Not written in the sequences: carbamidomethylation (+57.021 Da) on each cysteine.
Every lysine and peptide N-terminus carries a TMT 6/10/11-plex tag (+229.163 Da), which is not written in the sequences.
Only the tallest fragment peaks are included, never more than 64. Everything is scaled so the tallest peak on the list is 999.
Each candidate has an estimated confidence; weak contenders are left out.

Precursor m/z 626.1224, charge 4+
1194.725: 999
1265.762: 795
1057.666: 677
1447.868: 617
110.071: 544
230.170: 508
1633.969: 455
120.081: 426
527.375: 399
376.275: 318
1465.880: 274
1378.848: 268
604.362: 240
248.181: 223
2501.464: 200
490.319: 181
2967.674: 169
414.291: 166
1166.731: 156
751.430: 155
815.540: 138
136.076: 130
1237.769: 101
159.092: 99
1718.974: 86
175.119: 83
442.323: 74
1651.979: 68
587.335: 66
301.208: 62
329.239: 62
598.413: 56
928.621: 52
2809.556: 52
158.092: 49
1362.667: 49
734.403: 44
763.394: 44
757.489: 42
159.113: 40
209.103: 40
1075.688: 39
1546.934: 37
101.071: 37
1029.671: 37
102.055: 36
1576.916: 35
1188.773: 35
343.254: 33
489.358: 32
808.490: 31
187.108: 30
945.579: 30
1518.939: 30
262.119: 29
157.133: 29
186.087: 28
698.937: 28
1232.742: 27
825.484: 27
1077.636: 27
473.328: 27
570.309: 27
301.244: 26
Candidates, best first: {"LKDIEHALSVSVFNNK": "99%"}
Molecular formula: C105[13C]12H192N25[15N]3O31
Calculated monoisotopic mass: 2500.4622 Da
Error: -0.7 ppm
Source protein: Torsin-1A (TOR1A, O14656)
Protein positions: 233-248
Taxon: Homo sapiens
Measured neutral mass: 2500.460 Da
What each peak is:
- E immonium, 102.055
- H immonium, 110.071
- F immonium, 120.081
- int. SV-CO, 159.113
- int. SV, 187.108
- int. HA, 209.103
- cleaved tag, 230.170
- int. FN, 262.119
- b1, 343.254
- y1, 376.275
- y2, 490.319
- y3-NH3, 587.335
- y3, 604.362
- y4-NH3, 734.403
- y4, 751.430
- b3, 815.540
- b4, 928.621
- a5, 1029.671
- b5, 1057.666
- a6, 1166.731
- b6, 1194.725
- a7, 1237.769
- b7, 1265.762
- b8, 1378.848
- b9-H2O, 1447.868
- b9, 1465.880
- b10-H2O, 1546.934
- b11-H2O, 1633.969
- b11, 1651.979
- p, 2501.464

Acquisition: The material is from Homo sapiens. Sample conditions: material: esophageal biopsy; multiplexed: Barrett's esophagus, paired adjacent normal and non-Barrett's control biopsies. Digestion was done with trypsin. MS used: Q Exactive HF-X. Multiply charged fragments may be listed at their singly charged m/z, since the data were charge-deconvoluted.